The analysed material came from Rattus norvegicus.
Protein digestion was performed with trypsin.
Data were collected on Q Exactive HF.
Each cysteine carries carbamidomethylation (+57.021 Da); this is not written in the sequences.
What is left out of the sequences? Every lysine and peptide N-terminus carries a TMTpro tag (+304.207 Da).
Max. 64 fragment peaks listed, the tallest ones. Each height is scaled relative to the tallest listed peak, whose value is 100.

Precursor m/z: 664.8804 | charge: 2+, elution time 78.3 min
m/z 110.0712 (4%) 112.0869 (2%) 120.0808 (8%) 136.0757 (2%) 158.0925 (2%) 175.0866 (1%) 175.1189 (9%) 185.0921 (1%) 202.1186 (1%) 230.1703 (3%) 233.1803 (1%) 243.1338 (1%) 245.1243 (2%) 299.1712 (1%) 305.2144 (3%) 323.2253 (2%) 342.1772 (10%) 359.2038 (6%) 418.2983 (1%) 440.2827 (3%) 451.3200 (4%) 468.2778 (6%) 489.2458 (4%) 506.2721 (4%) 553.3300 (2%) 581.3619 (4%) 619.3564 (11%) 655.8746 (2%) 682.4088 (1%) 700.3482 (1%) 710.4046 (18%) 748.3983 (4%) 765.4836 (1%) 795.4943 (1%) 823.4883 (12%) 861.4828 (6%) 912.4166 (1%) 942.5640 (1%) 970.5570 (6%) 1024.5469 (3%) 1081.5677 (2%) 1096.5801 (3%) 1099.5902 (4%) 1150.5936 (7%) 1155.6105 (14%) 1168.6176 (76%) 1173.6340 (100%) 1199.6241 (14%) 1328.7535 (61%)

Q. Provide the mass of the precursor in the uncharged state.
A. 1327.746 Da; that is (m/z − 1.00728) times 2.

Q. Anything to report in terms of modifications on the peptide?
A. No, nothing to report.

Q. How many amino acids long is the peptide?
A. Residues: 8.

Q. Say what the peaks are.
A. 175.1189 y1 +R; 359.2038 y3 +PS; 506.2721 y4 +F; 619.3564 y5 +I; 748.3983 y6 +E; 861.4828 y7 +I; 468.2778 b1 +Y; 581.3619 b2 +I; 710.4046 b3 +E; 823.4883 b4 +I; 970.5570 b5 +F; 158.0925 y1-NH3; 245.1243 y2-NH3; 342.1772 y3-NH3; 489.2458 y4-NH3; 440.2827 a1; 682.4088 a3; 795.4943 a4; 942.5640 a5; 655.8746 p-H2O++; 1328.7535 p; 112.0869 Imm-R-NH3; 120.0808 Imm-F; 136.0757 Imm-Y; 305.2144 cleaved tag

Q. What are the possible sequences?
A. YIEIFPSR, near certain, 99%

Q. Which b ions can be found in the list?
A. b1, b2, b3, b4 and b5.